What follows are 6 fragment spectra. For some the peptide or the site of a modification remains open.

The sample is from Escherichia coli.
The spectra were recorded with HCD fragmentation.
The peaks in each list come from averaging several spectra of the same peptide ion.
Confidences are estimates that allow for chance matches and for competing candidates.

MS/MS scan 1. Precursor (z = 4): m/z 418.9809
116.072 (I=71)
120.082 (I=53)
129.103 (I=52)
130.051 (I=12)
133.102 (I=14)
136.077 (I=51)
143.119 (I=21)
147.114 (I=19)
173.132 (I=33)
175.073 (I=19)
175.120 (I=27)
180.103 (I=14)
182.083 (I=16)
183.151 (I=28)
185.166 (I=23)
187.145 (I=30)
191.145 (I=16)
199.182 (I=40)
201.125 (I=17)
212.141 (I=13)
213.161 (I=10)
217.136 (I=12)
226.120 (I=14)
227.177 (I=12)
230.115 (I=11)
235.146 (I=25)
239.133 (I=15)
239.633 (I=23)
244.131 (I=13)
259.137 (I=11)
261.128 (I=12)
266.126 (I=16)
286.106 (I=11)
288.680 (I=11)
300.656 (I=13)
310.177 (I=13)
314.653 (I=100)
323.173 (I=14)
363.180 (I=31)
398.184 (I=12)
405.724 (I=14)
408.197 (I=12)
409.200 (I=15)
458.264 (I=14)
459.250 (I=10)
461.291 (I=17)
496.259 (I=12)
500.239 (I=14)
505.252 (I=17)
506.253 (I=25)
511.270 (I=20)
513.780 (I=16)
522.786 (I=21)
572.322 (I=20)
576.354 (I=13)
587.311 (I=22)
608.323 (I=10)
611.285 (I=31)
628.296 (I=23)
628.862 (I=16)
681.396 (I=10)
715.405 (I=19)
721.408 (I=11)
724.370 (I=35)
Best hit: DSTLLVETVKQFHR
Estimated confidence: near certain, 99%
Identified fragments:
116.072 (I=71) [unassigned]
120.082 (I=53) [immonium F]
129.103 (I=52) [unassigned]
130.051 (I=12) [unassigned]
133.102 (I=14) [unassigned]
136.077 (I=51) [unassigned]
143.119 (I=21) [unassigned]
147.114 (I=19) [unassigned]
173.132 (I=33) [unassigned]
175.073 (I=19) [a2]
175.120 (I=27) [y1]
180.103 (I=14) [unassigned]
182.083 (I=16) [unassigned]
183.151 (I=28) [unassigned]
185.166 (I=23) [unassigned]
187.145 (I=30) [unassigned]
191.145 (I=16) [unassigned]
199.182 (I=40) [unassigned]
201.125 (I=17) [unassigned]
212.141 (I=13) [unassigned]
213.161 (I=10) [unassigned]
217.136 (I=12) [unassigned]
226.120 (I=14) [unassigned]
227.177 (I=12) [unassigned]
230.115 (I=11) [unassigned]
235.146 (I=25) [unassigned]
239.133 (I=15) [unassigned]
239.633 (I=23) [unassigned]
244.131 (I=13) [unassigned]
259.137 (I=11) [unassigned]
261.128 (I=12) [unassigned]
266.126 (I=16) [unassigned]
286.106 (I=11) [b3-H2O]
288.680 (I=11) [unassigned]
300.656 (I=13) [unassigned]
310.177 (I=13) [unassigned]
314.653 (I=100) [unassigned]
323.173 (I=14) [unassigned]
363.180 (I=31) [unassigned]
398.184 (I=12) [unassigned]
405.724 (I=14) [unassigned]
408.197 (I=12) [unassigned]
409.200 (I=15) [unassigned]
458.264 (I=14) [y7²⁺]
459.250 (I=10) [y3]
461.291 (I=17) [unassigned]
496.259 (I=12) [unassigned]
500.239 (I=14) [unassigned]
505.252 (I=17) [unassigned]
506.253 (I=25) [unassigned]
511.270 (I=20) [unassigned]
513.780 (I=16) [y8-H2O²⁺]
522.786 (I=21) [y8²⁺]
572.322 (I=20) [y9²⁺]
576.354 (I=13) [unassigned]
587.311 (I=22) [y4]
608.323 (I=10) [unassigned]
611.285 (I=31) [unassigned]
628.296 (I=23) [unassigned]
628.862 (I=16) [y10²⁺]
681.396 (I=10) [unassigned]
715.405 (I=19) [y5]
721.408 (I=11) [unassigned]
724.370 (I=35) [unassigned]

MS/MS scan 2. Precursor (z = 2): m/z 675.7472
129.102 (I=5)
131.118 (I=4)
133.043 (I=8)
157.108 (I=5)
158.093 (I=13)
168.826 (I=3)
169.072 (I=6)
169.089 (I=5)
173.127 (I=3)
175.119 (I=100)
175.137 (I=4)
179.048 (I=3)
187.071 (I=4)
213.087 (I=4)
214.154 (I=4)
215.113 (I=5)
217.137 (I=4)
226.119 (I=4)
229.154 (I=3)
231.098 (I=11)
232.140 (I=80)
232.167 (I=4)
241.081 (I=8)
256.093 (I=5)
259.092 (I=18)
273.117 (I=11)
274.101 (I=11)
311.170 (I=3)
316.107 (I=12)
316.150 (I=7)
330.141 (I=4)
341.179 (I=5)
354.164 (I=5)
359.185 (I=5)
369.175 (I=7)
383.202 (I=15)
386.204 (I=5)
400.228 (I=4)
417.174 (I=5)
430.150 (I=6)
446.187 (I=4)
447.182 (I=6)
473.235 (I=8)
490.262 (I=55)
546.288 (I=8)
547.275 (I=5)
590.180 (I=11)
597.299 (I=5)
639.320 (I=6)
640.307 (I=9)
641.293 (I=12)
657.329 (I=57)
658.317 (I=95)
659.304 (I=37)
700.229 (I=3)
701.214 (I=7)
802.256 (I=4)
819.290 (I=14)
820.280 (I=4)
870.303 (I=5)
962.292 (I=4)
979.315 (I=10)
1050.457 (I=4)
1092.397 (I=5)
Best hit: EELC(+57.02)TQC(+57.02)NHC(+57.02)
Estimated confidence: very likely, 90%
Identified fragments:
129.102 (I=5) [unassigned]
131.118 (I=4) [unassigned]
133.043 (I=8) [immonium C(cam)]
157.108 (I=5) [unassigned]
158.093 (I=13) [unassigned]
168.826 (I=3) [unassigned]
169.072 (I=6) [unassigned]
169.089 (I=5) [unassigned]
173.127 (I=3) [unassigned]
175.119 (I=100) [unassigned]
175.137 (I=4) [unassigned]
179.048 (I=3) [y1]
187.071 (I=4) [unassigned]
213.087 (I=4) [unassigned]
214.154 (I=4) [unassigned]
215.113 (I=5) [unassigned]
217.137 (I=4) [unassigned]
226.119 (I=4) [unassigned]
229.154 (I=3) [unassigned]
231.098 (I=11) [a2]
232.140 (I=80) [unassigned]
232.167 (I=4) [unassigned]
241.081 (I=8) [b2-H2O]
256.093 (I=5) [unassigned]
259.092 (I=18) [b2]
273.117 (I=11) [unassigned]
274.101 (I=11) [unassigned]
311.170 (I=3) [unassigned]
316.107 (I=12) [y2]
316.150 (I=7) [unassigned]
330.141 (I=4) [unassigned]
341.179 (I=5) [unassigned]
354.164 (I=5) [b3-H2O]
359.185 (I=5) [unassigned]
369.175 (I=7) [unassigned]
383.202 (I=15) [unassigned]
386.204 (I=5) [unassigned]
400.228 (I=4) [unassigned]
417.174 (I=5) [unassigned]
430.150 (I=6) [y3]
446.187 (I=4) [unassigned]
447.182 (I=6) [unassigned]
473.235 (I=8) [unassigned]
490.262 (I=55) [unassigned]
546.288 (I=8) [unassigned]
547.275 (I=5) [unassigned]
590.180 (I=11) [y4]
597.299 (I=5) [unassigned]
639.320 (I=6) [unassigned]
640.307 (I=9) [unassigned]
641.293 (I=12) [unassigned]
657.329 (I=57) [unassigned]
658.317 (I=95) [unassigned]
659.304 (I=37) [unassigned]
700.229 (I=3) [unassigned]
701.214 (I=7) [y5-NH3]
802.256 (I=4) [y6-NH3]
819.290 (I=14) [y6]
820.280 (I=4) [y6 iso1]
870.303 (I=5) [unassigned]
962.292 (I=4) [y7-NH3]
979.315 (I=10) [y7]
1050.457 (I=4) [unassigned]
1092.397 (I=5) [y8]

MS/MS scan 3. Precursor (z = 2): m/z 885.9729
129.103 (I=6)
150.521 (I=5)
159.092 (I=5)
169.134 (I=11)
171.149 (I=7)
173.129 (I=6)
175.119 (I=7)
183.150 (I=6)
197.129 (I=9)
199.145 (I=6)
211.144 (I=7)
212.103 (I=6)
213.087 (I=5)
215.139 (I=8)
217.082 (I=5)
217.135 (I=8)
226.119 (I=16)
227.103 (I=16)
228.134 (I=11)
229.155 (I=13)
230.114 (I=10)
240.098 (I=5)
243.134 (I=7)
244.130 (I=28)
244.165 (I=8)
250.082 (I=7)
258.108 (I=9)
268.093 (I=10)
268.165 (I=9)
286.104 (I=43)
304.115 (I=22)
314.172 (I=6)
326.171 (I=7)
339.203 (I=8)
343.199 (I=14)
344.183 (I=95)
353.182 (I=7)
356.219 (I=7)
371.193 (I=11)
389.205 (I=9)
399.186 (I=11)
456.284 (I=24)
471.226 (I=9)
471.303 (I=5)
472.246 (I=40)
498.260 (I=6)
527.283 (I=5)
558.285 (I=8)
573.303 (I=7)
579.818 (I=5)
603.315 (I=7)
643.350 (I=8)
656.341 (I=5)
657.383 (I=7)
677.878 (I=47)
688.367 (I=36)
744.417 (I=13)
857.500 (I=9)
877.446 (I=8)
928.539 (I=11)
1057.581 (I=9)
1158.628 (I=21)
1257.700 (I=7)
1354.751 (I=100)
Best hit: ESSIPVTEALSWARPK
Estimated confidence: near certain, 99%
Identified fragments:
129.103 (I=6) [y1-H2O]
150.521 (I=5) [unassigned]
159.092 (I=5) [immonium W]
169.134 (I=11) [unassigned]
171.149 (I=7) [unassigned]
173.129 (I=6) [unassigned]
175.119 (I=7) [unassigned]
183.150 (I=6) [unassigned]
197.129 (I=9) [unassigned]
199.145 (I=6) [unassigned]
211.144 (I=7) [unassigned]
212.103 (I=6) [unassigned]
213.087 (I=5) [unassigned]
215.139 (I=8) [unassigned]
217.082 (I=5) [b2]
217.135 (I=8) [unassigned]
226.119 (I=16) [unassigned]
227.103 (I=16) [unassigned]
228.134 (I=11) [unassigned]
229.155 (I=13) [unassigned]
230.114 (I=10) [unassigned]
240.098 (I=5) [unassigned]
243.134 (I=7) [unassigned]
244.130 (I=28) [unassigned]
244.165 (I=8) [y2]
250.082 (I=7) [unassigned]
258.108 (I=9) [unassigned]
268.093 (I=10) [unassigned]
268.165 (I=9) [unassigned]
286.104 (I=43) [b3-H2O]
304.115 (I=22) [b3]
314.172 (I=6) [EAL internal]
326.171 (I=7) [unassigned]
339.203 (I=8) [unassigned]
343.199 (I=14) [unassigned]
344.183 (I=95) [unassigned]
353.182 (I=7) [unassigned]
356.219 (I=7) [unassigned]
371.193 (I=11) [unassigned]
389.205 (I=9) [unassigned]
399.186 (I=11) [b4-H2O]
456.284 (I=24) [unassigned]
471.226 (I=9) [unassigned]
471.303 (I=5) [y4]
472.246 (I=40) [unassigned]
498.260 (I=6) [PVTEA internal]
527.283 (I=5) [unassigned]
558.285 (I=8) [unassigned]
573.303 (I=7) [unassigned]
579.818 (I=5) [y10²⁺]
603.315 (I=7) [unassigned]
643.350 (I=8) [unassigned]
656.341 (I=5) [unassigned]
657.383 (I=7) [y5]
677.878 (I=47) [y12²⁺]
688.367 (I=36) [unassigned]
744.417 (I=13) [y6]
857.500 (I=9) [y7]
877.446 (I=8) [unassigned]
928.539 (I=11) [y8]
1057.581 (I=9) [y9]
1158.628 (I=21) [y10]
1257.700 (I=7) [y11]
1354.751 (I=100) [y12]

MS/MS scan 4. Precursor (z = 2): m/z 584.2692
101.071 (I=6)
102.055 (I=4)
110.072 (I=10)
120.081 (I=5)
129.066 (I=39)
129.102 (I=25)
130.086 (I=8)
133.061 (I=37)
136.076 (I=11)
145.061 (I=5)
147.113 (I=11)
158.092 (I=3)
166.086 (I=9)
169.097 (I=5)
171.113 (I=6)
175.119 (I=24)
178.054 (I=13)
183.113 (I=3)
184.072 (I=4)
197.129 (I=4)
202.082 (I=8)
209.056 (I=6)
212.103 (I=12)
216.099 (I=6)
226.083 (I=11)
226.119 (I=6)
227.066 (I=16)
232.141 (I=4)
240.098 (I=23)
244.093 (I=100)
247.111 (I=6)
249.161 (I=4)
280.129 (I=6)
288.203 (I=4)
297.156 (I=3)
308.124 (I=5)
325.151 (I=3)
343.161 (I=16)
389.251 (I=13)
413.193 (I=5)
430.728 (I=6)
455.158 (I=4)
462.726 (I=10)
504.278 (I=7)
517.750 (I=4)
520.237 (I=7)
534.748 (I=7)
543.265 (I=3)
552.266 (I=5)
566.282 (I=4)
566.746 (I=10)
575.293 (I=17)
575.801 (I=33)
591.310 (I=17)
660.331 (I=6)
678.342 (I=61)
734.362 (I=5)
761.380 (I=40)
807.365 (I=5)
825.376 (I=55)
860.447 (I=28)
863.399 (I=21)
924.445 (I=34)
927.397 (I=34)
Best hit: DQVM(+15.99)SSDTLR
Estimated confidence: near certain, 99%
Identified fragments:
101.071 (I=6) [immonium Q]
102.055 (I=4) [unassigned]
110.072 (I=10) [unassigned]
120.081 (I=5) [unassigned]
129.066 (I=39) [unassigned]
129.102 (I=25) [unassigned]
130.086 (I=8) [unassigned]
133.061 (I=37) [unassigned]
136.076 (I=11) [unassigned]
145.061 (I=5) [unassigned]
147.113 (I=11) [unassigned]
158.092 (I=3) [y1-NH3]
166.086 (I=9) [unassigned]
169.097 (I=5) [unassigned]
171.113 (I=6) [unassigned]
175.119 (I=24) [y1]
178.054 (I=13) [unassigned]
183.113 (I=3) [unassigned]
184.072 (I=4) [unassigned]
197.129 (I=4) [unassigned]
202.082 (I=8) [unassigned]
209.056 (I=6) [unassigned]
212.103 (I=12) [unassigned]
216.099 (I=6) [a2]
226.083 (I=11) [b2-H2O]
226.119 (I=6) [unassigned]
227.066 (I=16) [b2-NH3]
232.141 (I=4) [unassigned]
240.098 (I=23) [unassigned]
244.093 (I=100) [b2]
247.111 (I=6) [VM(+15.99) internal]
249.161 (I=4) [unassigned]
280.129 (I=6) [unassigned]
288.203 (I=4) [y2]
297.156 (I=3) [unassigned]
308.124 (I=5) [unassigned]
325.151 (I=3) [b3-H2O]
343.161 (I=16) [b3]
389.251 (I=13) [y3]
413.193 (I=5) [y7²⁺]
430.728 (I=6) [y8-CH4SO²⁺]
455.158 (I=4) [unassigned]
462.726 (I=10) [y8²⁺]
504.278 (I=7) [y4]
517.750 (I=4) [y9-H2O²⁺]
520.237 (I=7) [unassigned]
534.748 (I=7) [unassigned]
543.265 (I=3) [unassigned]
552.266 (I=5) [parent-CH4SO²⁺]
566.282 (I=4) [unassigned]
566.746 (I=10) [unassigned]
575.293 (I=17) [unassigned]
575.801 (I=33) [unassigned]
591.310 (I=17) [y5]
660.331 (I=6) [y6-H2O]
678.342 (I=61) [y6]
734.362 (I=5) [unassigned]
761.380 (I=40) [y7-CH4SO]
807.365 (I=5) [y7-H2O]
825.376 (I=55) [y7]
860.447 (I=28) [y8-CH4SO]
863.399 (I=21) [unassigned]
924.445 (I=34) [y8]
927.397 (I=34) [unassigned]

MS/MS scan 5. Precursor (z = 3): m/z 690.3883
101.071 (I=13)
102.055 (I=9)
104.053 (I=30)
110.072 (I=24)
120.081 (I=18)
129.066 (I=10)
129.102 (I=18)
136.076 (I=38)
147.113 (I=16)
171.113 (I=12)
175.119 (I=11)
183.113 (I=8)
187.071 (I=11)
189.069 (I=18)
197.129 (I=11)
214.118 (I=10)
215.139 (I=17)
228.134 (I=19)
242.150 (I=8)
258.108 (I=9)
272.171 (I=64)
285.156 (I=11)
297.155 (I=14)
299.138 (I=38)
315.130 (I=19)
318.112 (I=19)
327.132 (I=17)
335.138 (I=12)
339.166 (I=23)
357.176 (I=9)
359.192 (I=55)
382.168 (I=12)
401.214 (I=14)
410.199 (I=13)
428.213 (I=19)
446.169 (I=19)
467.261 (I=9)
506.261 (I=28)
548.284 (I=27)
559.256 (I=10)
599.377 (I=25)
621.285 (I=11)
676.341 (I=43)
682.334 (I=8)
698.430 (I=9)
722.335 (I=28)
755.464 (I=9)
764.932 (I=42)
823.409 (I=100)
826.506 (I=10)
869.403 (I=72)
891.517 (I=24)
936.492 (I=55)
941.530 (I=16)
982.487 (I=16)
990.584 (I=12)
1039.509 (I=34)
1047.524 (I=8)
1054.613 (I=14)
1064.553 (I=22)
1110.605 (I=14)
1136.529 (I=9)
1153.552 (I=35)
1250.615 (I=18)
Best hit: ELNAIPAQELVGHQLALPR
Estimated confidence: very likely, 90%
Identified fragments:
101.071 (I=13) [immonium Q]
102.055 (I=9) [a1]
104.053 (I=30) [unassigned]
110.072 (I=24) [immonium H]
120.081 (I=18) [unassigned]
129.066 (I=10) [unassigned]
129.102 (I=18) [unassigned]
136.076 (I=38) [unassigned]
147.113 (I=16) [unassigned]
171.113 (I=12) [unassigned]
175.119 (I=11) [y1]
183.113 (I=8) [unassigned]
187.071 (I=11) [unassigned]
189.069 (I=18) [unassigned]
197.129 (I=11) [unassigned]
214.118 (I=10) [unassigned]
215.139 (I=17) [a2]
228.134 (I=19) [unassigned]
242.150 (I=8) [unassigned]
258.108 (I=9) [unassigned]
272.171 (I=64) [y2]
285.156 (I=11) [unassigned]
297.155 (I=14) [unassigned]
299.138 (I=38) [unassigned]
315.130 (I=19) [unassigned]
318.112 (I=19) [unassigned]
327.132 (I=17) [unassigned]
335.138 (I=12) [unassigned]
339.166 (I=23) [b3-H2O]
357.176 (I=9) [b3]
359.192 (I=55) [unassigned]
382.168 (I=12) [unassigned]
401.214 (I=14) [unassigned]
410.199 (I=13) [b4-H2O]
428.213 (I=19) [b4]
446.169 (I=19) [unassigned]
467.261 (I=9) [unassigned]
506.261 (I=28) [unassigned]
548.284 (I=27) [unassigned]
559.256 (I=10) [unassigned]
599.377 (I=25) [unassigned]
621.285 (I=11) [unassigned]
676.341 (I=43) [unassigned]
682.334 (I=8) [unassigned]
698.430 (I=9) [unassigned]
722.335 (I=28) [unassigned]
755.464 (I=9) [unassigned]
764.932 (I=42) [y14²⁺]
823.409 (I=100) [unassigned]
826.506 (I=10) [unassigned]
869.403 (I=72) [unassigned]
891.517 (I=24) [y8]
936.492 (I=55) [unassigned]
941.530 (I=16) [unassigned]
982.487 (I=16) [unassigned]
990.584 (I=12) [y9]
1039.509 (I=34) [unassigned]
1047.524 (I=8) [unassigned]
1054.613 (I=14) [unassigned]
1064.553 (I=22) [unassigned]
1110.605 (I=14) [unassigned]
1136.529 (I=9) [unassigned]
1153.552 (I=35) [unassigned]
1250.615 (I=18) [unassigned]

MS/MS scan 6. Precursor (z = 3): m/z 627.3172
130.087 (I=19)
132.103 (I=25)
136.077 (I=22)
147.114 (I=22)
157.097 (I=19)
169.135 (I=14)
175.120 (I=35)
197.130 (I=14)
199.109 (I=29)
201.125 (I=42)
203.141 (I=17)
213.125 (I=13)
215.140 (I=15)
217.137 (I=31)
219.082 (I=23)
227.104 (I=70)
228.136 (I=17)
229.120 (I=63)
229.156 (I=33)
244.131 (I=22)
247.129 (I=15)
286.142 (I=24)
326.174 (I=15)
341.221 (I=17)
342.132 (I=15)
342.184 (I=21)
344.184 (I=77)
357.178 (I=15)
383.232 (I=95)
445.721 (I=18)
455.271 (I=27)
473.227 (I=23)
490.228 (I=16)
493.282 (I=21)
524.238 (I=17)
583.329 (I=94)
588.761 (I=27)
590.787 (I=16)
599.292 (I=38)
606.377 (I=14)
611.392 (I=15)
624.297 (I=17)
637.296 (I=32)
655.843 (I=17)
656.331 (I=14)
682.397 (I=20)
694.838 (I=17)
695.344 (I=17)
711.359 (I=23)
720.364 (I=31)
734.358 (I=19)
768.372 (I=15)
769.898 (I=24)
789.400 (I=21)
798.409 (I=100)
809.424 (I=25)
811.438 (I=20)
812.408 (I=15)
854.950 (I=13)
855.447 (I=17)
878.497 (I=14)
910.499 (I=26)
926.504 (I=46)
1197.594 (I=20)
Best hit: DMEADAQKLYQLIWR
Estimated confidence: toss-up, 60%
Alternative assignments: other (toss-up, 40%)
Identified fragments:
130.087 (I=19) [unassigned]
132.103 (I=25) [unassigned]
136.077 (I=22) [immonium Y]
147.114 (I=22) [unassigned]
157.097 (I=19) [unassigned]
169.135 (I=14) [unassigned]
175.120 (I=35) [y1]
197.130 (I=14) [unassigned]
199.109 (I=29) [unassigned]
201.125 (I=42) [unassigned]
203.141 (I=17) [unassigned]
213.125 (I=13) [unassigned]
215.140 (I=15) [unassigned]
217.137 (I=31) [unassigned]
219.082 (I=23) [a2]
227.104 (I=70) [unassigned]
228.136 (I=17) [unassigned]
229.120 (I=63) [unassigned]
229.156 (I=33) [unassigned]
244.131 (I=22) [unassigned]
247.129 (I=15) [unassigned]
286.142 (I=24) [unassigned]
326.174 (I=15) [unassigned]
341.221 (I=17) [unassigned]
342.132 (I=15) [unassigned]
342.184 (I=21) [unassigned]
344.184 (I=77) [y2-NH3]
357.178 (I=15) [unassigned]
383.232 (I=95) [unassigned]
445.721 (I=18) [unassigned]
455.271 (I=27) [unassigned]
473.227 (I=23) [unassigned]
490.228 (I=16) [unassigned]
493.282 (I=21) [unassigned]
524.238 (I=17) [unassigned]
583.329 (I=94) [unassigned]
588.761 (I=27) [unassigned]
590.787 (I=16) [unassigned]
599.292 (I=38) [unassigned]
606.377 (I=14) [unassigned]
611.392 (I=15) [unassigned]
624.297 (I=17) [unassigned]
637.296 (I=32) [unassigned]
655.843 (I=17) [unassigned]
656.331 (I=14) [unassigned]
682.397 (I=20) [unassigned]
694.838 (I=17) [b12-H2O²⁺]
695.344 (I=17) [b12-NH3²⁺]
711.359 (I=23) [unassigned]
720.364 (I=31) [unassigned]
734.358 (I=19) [unassigned]
768.372 (I=15) [unassigned]
769.898 (I=24) [unassigned]
789.400 (I=21) [unassigned]
798.409 (I=100) [unassigned]
809.424 (I=25) [unassigned]
811.438 (I=20) [unassigned]
812.408 (I=15) [unassigned]
854.950 (I=13) [unassigned]
855.447 (I=17) [unassigned]
878.497 (I=14) [y6]
910.499 (I=26) [unassigned]
926.504 (I=46) [unassigned]
1197.594 (I=20) [unassigned]